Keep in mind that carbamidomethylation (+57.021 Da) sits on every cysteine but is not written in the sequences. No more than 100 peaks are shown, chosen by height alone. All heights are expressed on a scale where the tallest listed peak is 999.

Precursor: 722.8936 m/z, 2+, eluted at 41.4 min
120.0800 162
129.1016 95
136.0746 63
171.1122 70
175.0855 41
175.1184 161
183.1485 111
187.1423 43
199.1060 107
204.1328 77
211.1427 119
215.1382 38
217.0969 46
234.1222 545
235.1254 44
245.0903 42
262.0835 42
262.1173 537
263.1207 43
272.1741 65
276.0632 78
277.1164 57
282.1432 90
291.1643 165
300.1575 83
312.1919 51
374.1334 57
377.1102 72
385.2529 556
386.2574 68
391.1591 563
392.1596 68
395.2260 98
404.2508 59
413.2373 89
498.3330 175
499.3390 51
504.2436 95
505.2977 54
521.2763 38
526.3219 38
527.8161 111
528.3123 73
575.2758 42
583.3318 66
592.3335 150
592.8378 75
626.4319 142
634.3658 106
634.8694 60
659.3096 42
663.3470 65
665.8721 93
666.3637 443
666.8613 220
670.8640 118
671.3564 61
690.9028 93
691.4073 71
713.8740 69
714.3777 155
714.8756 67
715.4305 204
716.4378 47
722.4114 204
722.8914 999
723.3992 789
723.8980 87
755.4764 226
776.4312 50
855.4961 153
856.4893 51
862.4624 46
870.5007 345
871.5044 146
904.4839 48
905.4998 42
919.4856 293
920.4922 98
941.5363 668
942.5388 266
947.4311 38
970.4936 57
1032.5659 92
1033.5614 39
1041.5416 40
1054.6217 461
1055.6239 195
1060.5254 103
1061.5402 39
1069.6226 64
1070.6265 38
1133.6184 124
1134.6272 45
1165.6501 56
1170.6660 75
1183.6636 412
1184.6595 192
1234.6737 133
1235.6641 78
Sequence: NFELADEKIPLR
Match confidence: high, 99%
Alternatives: -
Modifications: none | Elemental formula: C65H105N17O20 | Precursor error: +0.3 ppm | Matched intensity: 64% | Bonds covered: 10 of 11 | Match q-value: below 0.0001 | Neutral mass: 1443.773 Da | Order not fixed by the main ion series: P10-L11
Fragment matches:
120.0800 immonium F
175.1184 y1
183.1485 int(IP-CO)
211.1427 int(IP)
234.1222 a2
235.1254 a2 isotope
245.0903 b2-NH3
262.1173 b2
263.1207 b2 isotope
277.1164 int(FE)
374.1334 b3-NH3
385.2529 y3
386.2574 y3 isotope
391.1591 b3
392.1596 b3 isotope
498.3330 y4
499.3390 y4 isotope
504.2436 b4
527.8161 y9 2+
575.2758 b5
583.3318 y10-H2O 2+
592.3335 y10 2+
592.8378 y10 2+ isotope
626.4319 y5
665.8721 y11 2+
714.3777 prec-NH3 2+
714.8756 prec-NH3 2+ isotope
722.8914 prec 2+
723.3992 prec 2+ isotope
723.8980 prec 2+ 2nd isotope
755.4764 y6
870.5007 y7
871.5044 y7 isotope
941.5363 y8
942.5388 y8 isotope
1054.6217 y9
1055.6239 y9 isotope
1060.5254 b9
1165.6501 y10-H2O
1183.6636 y10
1184.6595 y10 isotope

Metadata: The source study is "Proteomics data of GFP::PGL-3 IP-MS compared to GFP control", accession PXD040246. The biological material was derived from Caenorhabditis elegans. Recorded for this sample: material: embryos; treatment: heat stress (26 °C); extract: GFP-Trap immunoprecipitation. Peptides were produced with trypsin as the protease. Mass spectrometer: Orbitrap Exploris 480. Fragmentation method: HCD.